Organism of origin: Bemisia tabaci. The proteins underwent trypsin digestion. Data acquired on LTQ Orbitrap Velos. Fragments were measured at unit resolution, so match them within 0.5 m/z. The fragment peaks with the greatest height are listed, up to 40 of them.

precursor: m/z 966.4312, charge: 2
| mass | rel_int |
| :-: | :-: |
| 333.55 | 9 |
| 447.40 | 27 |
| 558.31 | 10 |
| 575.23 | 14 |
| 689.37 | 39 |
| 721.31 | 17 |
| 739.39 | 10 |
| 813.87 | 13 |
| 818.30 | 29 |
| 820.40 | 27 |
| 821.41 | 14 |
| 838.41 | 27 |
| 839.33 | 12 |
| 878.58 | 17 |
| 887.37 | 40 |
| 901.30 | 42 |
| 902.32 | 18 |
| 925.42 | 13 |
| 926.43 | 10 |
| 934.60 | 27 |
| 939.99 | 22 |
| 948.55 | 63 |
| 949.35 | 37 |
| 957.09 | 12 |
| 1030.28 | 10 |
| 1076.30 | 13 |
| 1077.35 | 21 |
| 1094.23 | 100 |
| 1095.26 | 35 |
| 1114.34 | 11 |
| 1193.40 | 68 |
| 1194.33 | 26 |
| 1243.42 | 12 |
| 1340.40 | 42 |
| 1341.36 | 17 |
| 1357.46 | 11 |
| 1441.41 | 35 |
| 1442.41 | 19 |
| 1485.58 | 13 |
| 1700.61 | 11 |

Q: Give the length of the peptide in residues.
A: 17 residues in total.

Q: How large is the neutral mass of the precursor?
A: 1930.848 Da [(m/z − 1.00728) × 2].

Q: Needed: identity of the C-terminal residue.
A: Arginine, written R.

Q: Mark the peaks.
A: y4 (447.40), y6 (689.37), y7 (818.30), y9 (1094.23), y10 (1193.40), y11 (1340.40), y12 (1441.41), y14(2+) (813.87), y15(2+) (887.37), b7 (739.39), b8 (838.41), b10 (1114.34), b11 (1243.42), b12 (1357.46), b13 (1485.58), b15 (1700.61), y5-NH3 (558.31), y9-H2O (1076.30), y9-NH3 (1077.35), y15-H2O(2+) (878.58), b8-H2O (820.40), y5 or b6-NH3 (575.23), b7-H2O or y12(2+) (721.31), b8 M+1 (839.33), y9 M+1 (1095.26), y10 M+1 (1194.33), y11 M+1 (1341.36), y12 M+1 (1442.41)

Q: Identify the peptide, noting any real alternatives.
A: ASFGQTFVEM[Oxidation]ENQNTGR (secure, 99%)

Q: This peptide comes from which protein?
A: Cytochrome c oxidase subunit 4 (BEMITA_LOCUS8931, A0A9P0AEP5), residues 102 to 118.

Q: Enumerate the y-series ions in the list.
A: y4, y6, y7, y9, y10, y11, y12, y14 and y15.